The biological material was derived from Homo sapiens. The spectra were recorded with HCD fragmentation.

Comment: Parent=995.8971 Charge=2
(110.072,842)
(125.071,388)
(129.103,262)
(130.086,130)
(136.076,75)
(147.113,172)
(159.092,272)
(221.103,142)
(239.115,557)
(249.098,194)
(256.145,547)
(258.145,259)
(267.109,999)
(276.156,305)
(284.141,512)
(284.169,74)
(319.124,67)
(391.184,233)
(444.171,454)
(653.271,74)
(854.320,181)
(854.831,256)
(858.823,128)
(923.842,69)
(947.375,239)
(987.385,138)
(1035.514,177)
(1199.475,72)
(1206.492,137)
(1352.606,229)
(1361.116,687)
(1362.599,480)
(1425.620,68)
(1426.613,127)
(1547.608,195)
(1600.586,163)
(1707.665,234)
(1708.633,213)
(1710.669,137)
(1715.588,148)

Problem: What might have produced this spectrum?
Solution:
1. PWC[Carbamidomethyl]WYC[Carbamidomethyl]NRDFDDEK - 99%

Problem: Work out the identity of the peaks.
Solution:
- 129.103: y1-H2O
- 130.086: y1-NH3
- 136.076: immonium Y
- 147.113: y1
- 159.092: immonium W
- 256.145: a2
- 258.145: y2-H2O
- 276.156: y2
- 284.141: b2
- 391.184: y3
- 444.171: b3
- 653.271: y5
- 854.320: y12++
- 947.375: y13++
- 987.385: p-NH3++
- 1547.608: y11
- 1600.586: b11
- 1707.665: y12

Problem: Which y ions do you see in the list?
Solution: y1, y2, y3, y5, y11, y12 and y13.

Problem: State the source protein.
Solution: BUB3-interacting and GLEBS motif-containing protein ZNF207 (ZNF207, O43670), residues 11 to 24.

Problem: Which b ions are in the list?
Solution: b2, b3 and b11.